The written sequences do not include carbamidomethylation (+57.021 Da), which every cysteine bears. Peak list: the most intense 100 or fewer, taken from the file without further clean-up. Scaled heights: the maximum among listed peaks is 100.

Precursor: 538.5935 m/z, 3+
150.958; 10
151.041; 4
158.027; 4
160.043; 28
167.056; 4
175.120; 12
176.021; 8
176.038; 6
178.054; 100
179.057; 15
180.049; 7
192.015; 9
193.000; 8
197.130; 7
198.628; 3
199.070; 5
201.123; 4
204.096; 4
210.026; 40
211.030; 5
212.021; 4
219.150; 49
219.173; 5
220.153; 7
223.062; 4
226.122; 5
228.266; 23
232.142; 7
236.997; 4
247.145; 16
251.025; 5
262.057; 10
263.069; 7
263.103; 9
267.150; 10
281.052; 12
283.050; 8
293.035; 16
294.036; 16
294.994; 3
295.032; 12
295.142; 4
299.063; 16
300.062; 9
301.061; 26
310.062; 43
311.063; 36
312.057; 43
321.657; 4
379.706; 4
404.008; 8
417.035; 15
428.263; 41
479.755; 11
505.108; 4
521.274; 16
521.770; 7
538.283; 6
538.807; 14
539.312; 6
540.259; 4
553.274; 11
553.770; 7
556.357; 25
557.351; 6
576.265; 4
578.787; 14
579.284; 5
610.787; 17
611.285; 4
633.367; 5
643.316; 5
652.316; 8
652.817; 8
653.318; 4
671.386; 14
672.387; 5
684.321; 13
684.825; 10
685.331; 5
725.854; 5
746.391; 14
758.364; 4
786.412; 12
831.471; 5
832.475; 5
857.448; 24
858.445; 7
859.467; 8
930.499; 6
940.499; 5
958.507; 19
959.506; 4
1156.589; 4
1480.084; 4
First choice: VFFDM[Oxidation]TADDKPVGR
Assignment confidence: confident
Other possibilities: -
Elemental formula: C71H108N18O23S
Intensity explained: 33%
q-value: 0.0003
Observed mass: 1612.759 Da
Order taken from the database: V1-F2, P11-V12
Peaks accounted for: 175.120 [y1+] | 219.150 [a2+] | 220.153 [a2+ isotope] | 232.142 [y2+] | 247.145 [b2+] | 428.263 [y4+] | 479.755 [y9++] | 521.274 [y10-CH4SO++] | 553.274 [y10++] | 556.357 [y5+] | 578.787 [y11-CH4SO++] | 579.284 [y11-CH4SO++ isotope] | 610.787 [y11++] | 611.285 [y11++ isotope] | 652.316 [y12-CH4SO++] | 652.817 [y12-CH4SO++ isotope] | 653.318 [y12-CH4SO++ 2nd isotope] | 671.386 [y6+] | 672.387 [y6+ isotope] | 684.321 [y12++] | 684.825 [y12++ isotope] | 685.331 [y12++ 2nd isotope] | 786.412 [y7+] | 857.448 [y8+] | 858.445 [y8+ isotope] | 940.499 [y9-H2O+] | 958.507 [y9+] | 959.506 [y9+ isotope]

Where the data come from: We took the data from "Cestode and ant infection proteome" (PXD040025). The sample comes from Temnothorax nylanderi. Digestion: trypsin. Recorded with HCD fragmentation (instrument: Q Exactive HF).